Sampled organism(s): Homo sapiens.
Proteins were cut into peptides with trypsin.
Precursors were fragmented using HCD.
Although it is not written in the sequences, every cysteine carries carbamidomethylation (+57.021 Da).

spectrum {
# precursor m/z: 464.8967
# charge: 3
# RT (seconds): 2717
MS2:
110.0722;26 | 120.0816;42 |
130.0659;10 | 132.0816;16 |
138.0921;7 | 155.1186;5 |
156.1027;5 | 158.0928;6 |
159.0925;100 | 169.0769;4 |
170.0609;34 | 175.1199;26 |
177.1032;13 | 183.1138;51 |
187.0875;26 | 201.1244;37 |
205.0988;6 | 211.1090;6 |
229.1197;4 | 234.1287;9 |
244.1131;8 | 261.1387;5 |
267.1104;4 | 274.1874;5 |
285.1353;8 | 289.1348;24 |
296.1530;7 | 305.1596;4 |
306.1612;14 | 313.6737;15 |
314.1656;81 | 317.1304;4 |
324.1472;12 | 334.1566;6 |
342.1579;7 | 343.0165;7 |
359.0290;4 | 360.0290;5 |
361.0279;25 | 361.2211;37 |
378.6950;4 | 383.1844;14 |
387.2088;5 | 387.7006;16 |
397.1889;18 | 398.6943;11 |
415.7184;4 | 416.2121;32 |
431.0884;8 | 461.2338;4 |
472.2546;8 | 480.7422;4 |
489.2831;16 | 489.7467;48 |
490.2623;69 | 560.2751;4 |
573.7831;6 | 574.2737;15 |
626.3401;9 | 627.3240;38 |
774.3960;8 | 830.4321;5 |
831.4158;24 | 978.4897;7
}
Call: EVWFGFHQ[+0.9840]SVR (99%)
Modified residues: deamidation on Q8; Share of listed intensity explained: 67%; Order taken from the database: E1-V2
Assignments:
110.0722: imm. H
120.0816: imm. F
158.0928: y1-NH3
159.0925: imm. W
175.1199: y1
177.1032: internal FG-CO
201.1244: a2
205.0988: internal FG
211.1090: b2-H2O
229.1197: b2
267.1104: internal HQ[+0.9840]
274.1874: y2
285.1353: internal FH
305.1596: y5-H2O(2+)
306.1612: internal WF-CO
314.1656: y5(2+)
334.1566: internal WF
342.1579: internal GFH
361.2211: y3
378.6950: y6-H2O(2+)
387.2088: a3
387.7006: y6(2+)
397.1889: b3-H2O
416.2121: y7(2+)
472.2546: y4-H2O
480.7422: y8-H2O(2+)
489.7467: y8(2+)
490.2623: y4
573.7831: y9-H2O(2+)
574.2737: y9-NH3(2+)
627.3240: y5
774.3960: y6
831.4158: y7
978.4897: y8